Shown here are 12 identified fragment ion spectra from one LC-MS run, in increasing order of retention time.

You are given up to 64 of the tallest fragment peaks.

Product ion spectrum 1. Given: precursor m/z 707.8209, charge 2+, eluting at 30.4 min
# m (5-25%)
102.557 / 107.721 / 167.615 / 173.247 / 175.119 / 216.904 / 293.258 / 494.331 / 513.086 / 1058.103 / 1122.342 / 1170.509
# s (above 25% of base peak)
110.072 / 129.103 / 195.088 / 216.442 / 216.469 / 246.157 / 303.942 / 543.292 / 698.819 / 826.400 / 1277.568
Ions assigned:
175.12 → y1
246.16 → y2
543.29 → y5
826.40 → y8
1277.57 → y13
195.09 → b2
698.82 → p-H2O++
110.07 → imm(H)
Top candidate: HGSGSYGPEPAEAR, probable
Modifications: none

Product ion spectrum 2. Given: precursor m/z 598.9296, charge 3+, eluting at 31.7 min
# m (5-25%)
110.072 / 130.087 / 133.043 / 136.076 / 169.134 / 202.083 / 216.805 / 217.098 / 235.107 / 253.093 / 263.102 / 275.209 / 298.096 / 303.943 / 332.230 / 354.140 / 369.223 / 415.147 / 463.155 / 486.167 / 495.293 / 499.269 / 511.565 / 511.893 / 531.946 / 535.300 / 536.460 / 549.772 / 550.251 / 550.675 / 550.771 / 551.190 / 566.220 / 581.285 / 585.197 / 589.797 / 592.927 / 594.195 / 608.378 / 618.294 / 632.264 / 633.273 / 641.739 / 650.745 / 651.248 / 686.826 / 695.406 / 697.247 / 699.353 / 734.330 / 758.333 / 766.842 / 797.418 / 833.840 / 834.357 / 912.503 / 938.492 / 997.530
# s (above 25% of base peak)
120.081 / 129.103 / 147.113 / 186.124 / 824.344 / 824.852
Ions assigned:
147.11 → y1
275.21 → y2
332.23 → y3
495.29 → y4
608.38 → y5
695.41 → y6
938.49 → y8
549.77 → y9++
618.29 → y10++
686.83 → y11++
766.84 → y12++
511.57 → y12+++
824.34 → y13++
263.10 → b2
697.25 → b5
486.17 → b7++
594.20 → b9++
650.75 → b10++
129.10 → y1-H2O
130.09 → y1-NH3
758.33 → y12-NH3++
585.20 → b9-H2O++
641.74 → b10-H2O++
235.11 → a2
592.93 → p-H2O+++
186.12 → int. GK
298.10 → int. C[+57.0215]H
110.07 → imm(H)
120.08 → imm(F)
133.04 → imm(C(cam))
136.08 → imm(Y)
651.25 → b10++ iso1
824.85 → y13++ iso1
Top candidate: FDC[+57.0215]HHC[+57.0215]NESLYGKK, confident
Modifications: carbamidomethylation on C3 and carbamidomethylation on C6

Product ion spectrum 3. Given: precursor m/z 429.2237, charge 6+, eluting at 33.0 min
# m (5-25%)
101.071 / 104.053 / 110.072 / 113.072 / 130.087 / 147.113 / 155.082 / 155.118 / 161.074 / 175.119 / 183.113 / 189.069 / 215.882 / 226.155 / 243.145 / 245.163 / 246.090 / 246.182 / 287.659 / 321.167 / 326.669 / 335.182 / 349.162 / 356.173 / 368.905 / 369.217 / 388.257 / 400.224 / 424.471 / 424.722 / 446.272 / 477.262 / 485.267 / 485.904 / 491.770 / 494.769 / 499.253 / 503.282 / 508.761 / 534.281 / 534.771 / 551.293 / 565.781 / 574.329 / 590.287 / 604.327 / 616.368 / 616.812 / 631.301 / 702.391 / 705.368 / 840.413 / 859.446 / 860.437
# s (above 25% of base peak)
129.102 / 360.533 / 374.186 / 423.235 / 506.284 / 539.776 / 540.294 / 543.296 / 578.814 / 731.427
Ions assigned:
175.12 → y1
506.28 → y4
731.43 → y6
491.77 → y9++
540.29 → y10++
360.53 → y10+++
604.33 → y12++
243.15 → b3
374.19 → b4
539.78 → b13++
616.81 → b15++
113.07 → b3-H2O++
356.17 → b4-H2O
246.09 → int. GMG
349.16 → int. PGGH
104.05 → imm(M)
110.07 → imm(H)
Top candidate: GGKMPGGPKPGGGPGMGAPGGHPKPPHR, probable
Modifications: none

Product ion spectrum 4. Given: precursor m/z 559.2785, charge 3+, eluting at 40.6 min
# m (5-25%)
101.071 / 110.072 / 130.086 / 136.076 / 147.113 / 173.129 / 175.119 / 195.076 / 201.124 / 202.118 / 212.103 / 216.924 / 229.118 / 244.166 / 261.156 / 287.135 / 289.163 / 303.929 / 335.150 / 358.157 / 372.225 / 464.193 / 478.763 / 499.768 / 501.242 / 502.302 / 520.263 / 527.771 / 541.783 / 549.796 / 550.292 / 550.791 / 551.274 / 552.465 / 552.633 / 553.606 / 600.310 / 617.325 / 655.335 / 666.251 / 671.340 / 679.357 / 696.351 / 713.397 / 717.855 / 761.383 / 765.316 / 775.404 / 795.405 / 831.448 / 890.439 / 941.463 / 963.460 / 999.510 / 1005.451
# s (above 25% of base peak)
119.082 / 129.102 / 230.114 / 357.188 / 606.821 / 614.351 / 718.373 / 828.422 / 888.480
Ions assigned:
175.12 → y1
335.15 → y2
464.19 → y3
666.25 → y5
765.32 → y6
963.46 → y8
357.19 → b6++
606.82 → b11++
671.34 → b12++
696.35 → b6-NH3
795.41 → b7-NH3
553.61 → p-NH3+++
Top candidate: RGRVEDVVVSDEC[+57.0215]R, probable
Modifications: carbamidomethylation on C13

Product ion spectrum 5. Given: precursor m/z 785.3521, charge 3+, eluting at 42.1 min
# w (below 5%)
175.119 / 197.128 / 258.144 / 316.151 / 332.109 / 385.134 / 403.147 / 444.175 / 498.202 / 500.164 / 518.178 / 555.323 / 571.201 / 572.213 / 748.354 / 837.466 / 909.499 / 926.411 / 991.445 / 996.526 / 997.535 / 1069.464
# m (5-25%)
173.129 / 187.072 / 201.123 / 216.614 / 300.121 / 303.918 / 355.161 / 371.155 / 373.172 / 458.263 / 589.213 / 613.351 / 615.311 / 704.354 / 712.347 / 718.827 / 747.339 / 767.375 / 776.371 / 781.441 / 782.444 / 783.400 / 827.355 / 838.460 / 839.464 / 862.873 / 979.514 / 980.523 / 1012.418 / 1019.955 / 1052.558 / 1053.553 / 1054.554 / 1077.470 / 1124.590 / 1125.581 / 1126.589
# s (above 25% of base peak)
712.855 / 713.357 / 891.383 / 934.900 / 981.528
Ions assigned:
175.12 → y1
718.83 → y17++
747.34 → y18++
827.36 → y19++
862.87 → y20++
891.38 → y21++
934.90 → y22++
991.45 → y23++
1019.96 → y24++
1077.47 → y25++
201.12 → b2
316.15 → b3
373.17 → b4
355.16 → b4-H2O
173.13 → a2
258.14 → int. GLS
Top candidate: SLDGLSGAC[+57.0215]GGGGSSSSGETGAGGGRR, probable
Modifications: carbamidomethylation on C9

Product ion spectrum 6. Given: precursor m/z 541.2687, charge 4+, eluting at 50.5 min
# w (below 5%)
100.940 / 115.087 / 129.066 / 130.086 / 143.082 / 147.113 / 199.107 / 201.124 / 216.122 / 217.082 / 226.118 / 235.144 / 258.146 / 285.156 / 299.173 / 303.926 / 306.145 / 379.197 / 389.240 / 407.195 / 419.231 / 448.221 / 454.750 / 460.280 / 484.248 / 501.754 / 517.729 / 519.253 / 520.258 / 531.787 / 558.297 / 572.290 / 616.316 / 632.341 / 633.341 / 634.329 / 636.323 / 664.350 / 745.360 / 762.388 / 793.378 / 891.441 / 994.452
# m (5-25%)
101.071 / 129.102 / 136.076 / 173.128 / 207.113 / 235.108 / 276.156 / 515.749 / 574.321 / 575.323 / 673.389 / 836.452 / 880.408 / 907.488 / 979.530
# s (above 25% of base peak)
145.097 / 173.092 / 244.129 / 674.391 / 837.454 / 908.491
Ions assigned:
147.11 → y1
634.33 → y5
762.39 → y6
891.44 → y7
515.75 → b9++
572.29 → b10++
636.32 → b11++
129.10 → y1-H2O
130.09 → y1-NH3
258.15 → y2-NH3
616.32 → y5-H2O
745.36 → y6-NH3
101.07 → imm(Q)
Top candidate: RRLDGESSELQEQMVEQK, probable
Modifications: none
Likely co-fragmented peptide: TAAYVNAIEK, 2+, precursor 540.29. Ions: b2 173.09, b3 244.13, y2 276.16, y3 389.24, b4 407.20, y4 460.28, y5 574.32, y6 673.39, y7 836.45, y8 907.49

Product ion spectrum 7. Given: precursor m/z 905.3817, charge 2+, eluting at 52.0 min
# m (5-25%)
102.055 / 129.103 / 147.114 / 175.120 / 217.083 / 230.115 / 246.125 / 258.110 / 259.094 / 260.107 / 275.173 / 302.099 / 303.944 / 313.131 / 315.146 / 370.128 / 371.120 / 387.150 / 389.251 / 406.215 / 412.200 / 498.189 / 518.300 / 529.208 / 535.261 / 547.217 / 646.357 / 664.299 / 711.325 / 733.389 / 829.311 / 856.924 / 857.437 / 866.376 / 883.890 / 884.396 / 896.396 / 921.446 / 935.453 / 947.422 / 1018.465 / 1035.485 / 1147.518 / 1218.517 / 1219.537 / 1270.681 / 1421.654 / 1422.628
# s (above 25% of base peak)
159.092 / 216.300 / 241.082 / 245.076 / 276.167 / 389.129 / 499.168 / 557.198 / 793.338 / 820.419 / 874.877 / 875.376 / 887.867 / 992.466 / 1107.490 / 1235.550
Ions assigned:
175.12 → y1
276.17 → y2
389.25 → y3
518.30 → y4
646.36 → y5
733.39 → y6
820.42 → y7
935.45 → y8
992.47 → y9
1107.49 → y10
1235.55 → y11
1421.65 → y12
711.33 → y12++
245.08 → b2
302.10 → b3
389.13 → b4
1218.52 → y11-NH3
371.12 → b4-H2O
557.20 → b5-H2O
217.08 → a2
230.12 → int. QE-CO
258.11 → int. QE
315.15 → int. WQ
102.06 → imm(E)
159.09 → imm(W)
Top candidate: DEGSWQDGDSSQEITR, confident
Modifications: none

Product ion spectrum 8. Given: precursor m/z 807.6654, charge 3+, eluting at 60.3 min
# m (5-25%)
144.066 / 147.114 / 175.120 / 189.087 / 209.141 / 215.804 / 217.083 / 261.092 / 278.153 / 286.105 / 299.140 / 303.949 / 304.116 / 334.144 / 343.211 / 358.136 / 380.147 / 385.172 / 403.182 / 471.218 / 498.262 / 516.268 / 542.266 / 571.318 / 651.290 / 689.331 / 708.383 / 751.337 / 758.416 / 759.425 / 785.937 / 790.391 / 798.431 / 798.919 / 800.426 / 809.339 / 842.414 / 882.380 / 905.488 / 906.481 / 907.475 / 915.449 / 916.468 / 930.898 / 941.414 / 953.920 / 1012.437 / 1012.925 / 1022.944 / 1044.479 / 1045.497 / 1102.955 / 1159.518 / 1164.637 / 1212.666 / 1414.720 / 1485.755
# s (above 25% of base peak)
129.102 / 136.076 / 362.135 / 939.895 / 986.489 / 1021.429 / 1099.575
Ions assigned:
147.11 → y1
278.15 → y2
1044.48 → y8
1159.52 → y9
651.29 → y11++
751.34 → y13++
882.38 → y15++
939.90 → y16++
1021.43 → y17++
1102.96 → y18++
217.08 → b2
380.15 → b3
129.10 → y1-H2O
930.90 → y16-H2O++
1012.44 → y17-H2O++
1012.93 → y17-NH3++
362.14 → b3-H2O
189.09 → a2
136.08 → imm(Y)
Top candidate: DTYYDFDAEAADHKQEEDMK, confident
Modifications: none

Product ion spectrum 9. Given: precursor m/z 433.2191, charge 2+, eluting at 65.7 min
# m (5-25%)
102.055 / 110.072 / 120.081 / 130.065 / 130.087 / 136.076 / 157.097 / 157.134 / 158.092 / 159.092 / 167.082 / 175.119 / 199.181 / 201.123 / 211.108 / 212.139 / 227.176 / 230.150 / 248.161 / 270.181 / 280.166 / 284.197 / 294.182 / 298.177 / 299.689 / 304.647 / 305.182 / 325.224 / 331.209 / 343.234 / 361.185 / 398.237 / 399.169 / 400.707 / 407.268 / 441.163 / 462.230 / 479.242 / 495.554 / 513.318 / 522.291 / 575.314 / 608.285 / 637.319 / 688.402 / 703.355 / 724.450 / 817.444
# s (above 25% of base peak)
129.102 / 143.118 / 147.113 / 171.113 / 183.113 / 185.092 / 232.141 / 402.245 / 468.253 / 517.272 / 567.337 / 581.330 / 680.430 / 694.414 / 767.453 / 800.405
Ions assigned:
147.11 → y1
294.18 → y2
407.27 → y3
522.29 → y4
637.32 → y5
129.10 → y1-H2O
130.09 → y1-NH3
211.11 → b2-H2O
441.16 → b4-H2O
102.06 → a1
201.12 → a2
120.08 → imm(F)
Top candidate: EVDDLFK, probable
Modifications: none

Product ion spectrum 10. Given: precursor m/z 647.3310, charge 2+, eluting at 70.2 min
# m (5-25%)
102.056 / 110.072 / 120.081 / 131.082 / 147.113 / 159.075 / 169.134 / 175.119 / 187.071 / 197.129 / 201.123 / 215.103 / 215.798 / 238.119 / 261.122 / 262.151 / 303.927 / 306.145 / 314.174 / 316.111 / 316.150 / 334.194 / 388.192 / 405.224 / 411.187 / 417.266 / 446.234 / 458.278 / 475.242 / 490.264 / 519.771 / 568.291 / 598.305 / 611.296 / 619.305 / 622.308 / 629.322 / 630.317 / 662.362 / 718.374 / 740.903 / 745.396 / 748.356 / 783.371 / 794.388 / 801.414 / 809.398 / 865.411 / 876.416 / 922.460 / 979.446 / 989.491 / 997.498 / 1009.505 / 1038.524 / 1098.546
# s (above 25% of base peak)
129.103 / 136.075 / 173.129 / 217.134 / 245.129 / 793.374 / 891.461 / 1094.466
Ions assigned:
147.11 → y1
891.46 → y8
446.23 → y8++
1038.52 → y9
519.77 → y9++
568.29 → y10++
159.08 → b2
129.10 → y1-H2O
261.12 → y2-NH3
238.12 → b3-H2O
131.08 → a2
120.08 → imm(F)
Top candidate: ASPFPSNTTLMK, probable
Modifications: none

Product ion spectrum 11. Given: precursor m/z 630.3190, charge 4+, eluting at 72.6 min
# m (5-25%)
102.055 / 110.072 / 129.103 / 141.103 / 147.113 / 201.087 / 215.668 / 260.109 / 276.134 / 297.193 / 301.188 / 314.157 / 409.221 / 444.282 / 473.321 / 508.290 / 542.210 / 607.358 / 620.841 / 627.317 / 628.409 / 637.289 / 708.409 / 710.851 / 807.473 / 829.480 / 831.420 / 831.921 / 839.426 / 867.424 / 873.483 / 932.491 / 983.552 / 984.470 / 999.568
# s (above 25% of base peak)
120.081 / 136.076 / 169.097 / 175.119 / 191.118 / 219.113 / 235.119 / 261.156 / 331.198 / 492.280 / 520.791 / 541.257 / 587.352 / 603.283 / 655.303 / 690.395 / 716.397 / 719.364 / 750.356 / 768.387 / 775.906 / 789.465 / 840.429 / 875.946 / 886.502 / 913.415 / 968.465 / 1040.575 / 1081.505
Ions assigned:
175.12 → y1
473.32 → y4
873.48 → y8
719.36 → y13++
775.91 → y14++
840.43 → y15++
875.95 → y16++
932.49 → y17++
235.12 → b2
655.30 → b5
768.39 → b6
839.43 → b7
968.47 → b8
710.85 → y13-NH3++
831.42 → y15-H2O++
831.92 → y15-NH3++
637.29 → b5-H2O
102.06 → imm(E)
110.07 → imm(H)
120.08 → imm(F)
Top candidate: HPC[+57.0215]FIIAEIGQNHQGDIDVAKR, probable
Modifications: carbamidomethylation on C3

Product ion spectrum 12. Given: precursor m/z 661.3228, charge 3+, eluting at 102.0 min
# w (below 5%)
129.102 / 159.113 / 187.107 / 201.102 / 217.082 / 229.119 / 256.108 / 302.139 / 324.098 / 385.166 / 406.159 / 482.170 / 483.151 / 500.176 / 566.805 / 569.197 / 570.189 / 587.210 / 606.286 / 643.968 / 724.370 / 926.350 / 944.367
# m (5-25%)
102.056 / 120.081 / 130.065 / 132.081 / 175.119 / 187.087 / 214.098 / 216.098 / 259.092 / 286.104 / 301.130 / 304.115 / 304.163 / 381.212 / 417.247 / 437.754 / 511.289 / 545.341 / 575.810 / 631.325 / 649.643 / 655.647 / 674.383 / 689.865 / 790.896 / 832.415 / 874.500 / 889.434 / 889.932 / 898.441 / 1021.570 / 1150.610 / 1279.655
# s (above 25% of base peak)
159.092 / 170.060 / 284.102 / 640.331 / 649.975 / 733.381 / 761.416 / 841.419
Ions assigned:
175.12 → y1
304.16 → y2
417.25 → y3
545.34 → y4
674.38 → y5
761.42 → y6
381.21 → y6++
874.50 → y7
437.75 → y7++
1021.57 → y8
511.29 → y8++
1150.61 → y9
575.81 → y9++
1279.66 → y10
640.33 → y10++
689.87 → y11++
733.38 → y12++
790.90 → y13++
841.42 → y14++
898.44 → y15++
301.13 → b2
566.81 → y9-H2O++
631.33 → y10-H2O++
724.37 → y12-H2O++
832.42 → y14-H2O++
889.43 → y15-H2O++
889.93 → y15-NH3++
284.10 → b2-NH3
500.18 → b4-NH3
587.21 → b5-NH3
944.37 → b8-NH3
655.65 → p-NH3+++
159.11 → int. SV-CO
187.11 → int. SV
216.10 → int. NT
217.08 → int. TD
229.12 → int. VE
259.09 → int. EE
286.10 → int. TDS-H2O
304.12 → int. TDS
406.16 → int. EEF
102.06 → imm(E)
120.08 → imm(F)
159.09 → imm(W)
Top candidate: WNTDSVEEFLSEKLER, confident
Modifications: none

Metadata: The material is from Mus musculus. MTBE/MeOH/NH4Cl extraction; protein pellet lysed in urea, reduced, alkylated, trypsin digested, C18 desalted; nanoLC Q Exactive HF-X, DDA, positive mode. Enzyme used for proteolysis: trypsin. Instrument: Q Exactive HF-X, HCD.